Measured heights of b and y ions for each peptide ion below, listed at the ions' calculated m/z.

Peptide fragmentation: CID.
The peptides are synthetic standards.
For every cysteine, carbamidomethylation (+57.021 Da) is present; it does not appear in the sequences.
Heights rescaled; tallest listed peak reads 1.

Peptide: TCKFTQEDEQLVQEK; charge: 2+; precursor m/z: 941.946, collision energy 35
1736.780|0.06 [b14],1621.807|0.16 [y13],1607.737|0.19 [b13],1493.712|0.65 [y12],1479.678|0.69 [b12]
1380.610|0.34 [b11],1346.643|0.79 [y11],1267.526|0.17 [b10],1245.596|0.43 [y10],1139.467|0.14 [b9]
1117.537|0.59 [y9],1010.425|0.45 [b8],988.495|0.52 [y8],895.398|0.18 [b7],891.422|0.13 [y14 2+]
873.468|0.64 [y7],811.407|1.00 [y13 2+],804.372|0.12 [b13 2+],766.355|0.30 [b6],747.360|0.02 [y12 2+]
744.425|0.22 [y6],740.343|0.07 [b12 2+],690.809|0.12 [b11 2+],673.825|0.04 [y11 2+],638.297|0.21 [b5]
634.267|0.07 [b10 2+],623.302|0.02 [y10 2+],616.366|0.23 [y5],570.237|0.02 [b9 2+],559.272|0.03 [y9 2+]
537.249|0.38 [b4],503.282|0.40 [y4],437.237|0.06 [y7 2+],404.214|0.23 [y3],390.181|0.11 [b3]
276.155|0.01 [y2]

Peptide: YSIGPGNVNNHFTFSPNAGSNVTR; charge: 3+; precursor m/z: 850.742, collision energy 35
1975.937|0.01 [y18],1762.826|0.01 [y16],1648.783|0.01 [y15],1635.755|0.03 [b15],1548.723|0.01 [b14]
1534.740|0.01 [y14],1401.655|0.01 [b13],1397.681|0.03 [y13],1300.607|0.01 [b12],1250.612|0.10 [y12]
1153.538|0.03 [b11],1150.562|0.26 [y22 2+],1149.565|0.12 [y11],1138.030|0.02 [b22 2+],1088.496|0.01 [b21 2+]
1031.474|0.01 [b20 2+],1016.983|0.04 [y19 2+],1002.496|0.21 [y10],988.472|0.14 [y18 2+],987.958|0.01 [b19 2+]
959.448|0.05 [b18 2+],931.451|0.11 [y17 2+],923.929|0.03 [b17 2+],915.464|0.52 [y9],902.437|0.01 [b9]
881.916|0.17 [y16 2+],866.908|0.01 [b16 2+],824.895|0.06 [y15 2+],818.411|0.23 [y8],818.381|0.23 [b15 2+]
788.394|0.06 [b8],767.873|1.00 [y14 2+],704.369|0.13 [y7],701.331|0.02 [b13 2+],699.344|0.03 [y13 2+]
689.325|0.03 [b7],650.807|0.04 [b12 2+],633.331|0.15 [y6],625.810|0.02 [y12 2+],577.273|0.03 [b11 2+]
576.310|0.05 [y5],575.286|0.04 [y11 2+],575.282|0.04 [b6],518.261|0.01 [b5],501.752|0.07 [y10 2+]
489.278|0.03 [y4],458.236|0.21 [y9 2+],421.208|0.06 [b4],409.709|0.01 [y8 2+],375.235|0.01 [y3]
364.187|0.01 [b3],352.688|0.01 [y7 2+],317.169|0.01 [y6 2+],276.167|0.01 [y2],251.103|0.01 [b2]

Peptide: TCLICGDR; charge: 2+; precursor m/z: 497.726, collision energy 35
893.397|0.01 [y7],820.333|0.04 [b7],733.366|1.00 [y6],705.306|0.01 [b6],648.284|0.05 [b5]
620.282|0.60 [y5],507.198|0.51 [y4],488.254|0.35 [b4],447.202|0.08 [y7 2+],375.170|0.35 [b3]
367.187|0.01 [y6 2+],347.167|0.16 [y3],290.146|0.02 [y2],262.086|0.41 [b2],254.103|0.01 [y4 2+]
175.119|0.03 [y1]

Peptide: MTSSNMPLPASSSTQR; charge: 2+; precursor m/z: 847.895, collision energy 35
1520.672|0.02 [b15],1462.695|0.01 [y14],1392.613|0.01 [b14],1375.663|0.02 [y13],1291.566|0.01 [b13]
1288.631|0.03 [y12],1204.534|0.02 [b12],1174.589|0.11 [y11],1117.502|0.02 [b11],1043.548|1.00 [y10]
1030.470|0.06 [b10],959.432|0.02 [b9],946.495|0.04 [y9],862.380|0.11 [b8],833.411|0.69 [y8]
782.375|0.03 [y15 2+],749.296|0.01 [b7],736.358|0.02 [y7],731.851|0.11 [y14 2+],688.335|0.02 [y13 2+]
665.321|0.14 [y6],652.243|0.16 [b6],644.819|0.01 [y12 2+],587.798|0.03 [y11 2+],578.289|0.06 [y5]
522.278|0.01 [y10 2+],521.202|0.02 [b5],491.257|0.06 [y4],417.209|0.01 [y8 2+],407.159|0.01 [b4]
404.225|0.01 [y3],320.127|0.01 [b3],303.178|0.01 [y2]

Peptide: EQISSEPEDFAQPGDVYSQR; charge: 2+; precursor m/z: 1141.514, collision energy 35
1979.850|0.01 [b18],1911.836|0.02 [y17],1892.818|0.01 [b17],1824.803|0.01 [y16],1737.771|0.01 [y15]
1729.755|0.02 [b16],1630.687|0.01 [b15],1608.729|0.21 [y14],1515.660|0.01 [b14],1511.676|0.01 [y13]
1458.638|0.01 [b13],1382.634|0.03 [y12],1361.586|0.28 [b12],1267.607|0.07 [y11],1233.527|0.06 [b11]
1162.490|0.01 [b10],1120.538|0.08 [y10],1049.501|0.16 [y9],1015.421|0.03 [b9],1012.963|0.05 [y18 2+]
956.421|0.03 [y17 2+],921.442|1.00 [y8],900.395|0.01 [b8],869.389|0.01 [y15 2+],824.390|0.02 [y7]
804.868|0.03 [y14 2+],771.352|0.01 [b7],767.368|0.02 [y6],756.342|0.01 [y13 2+],674.299|0.04 [b6]
652.341|0.05 [y5],634.307|0.01 [y11 2+],553.273|0.05 [y4],545.257|0.01 [b5],458.225|0.01 [b4]
390.210|0.02 [y3],371.193|0.01 [b3]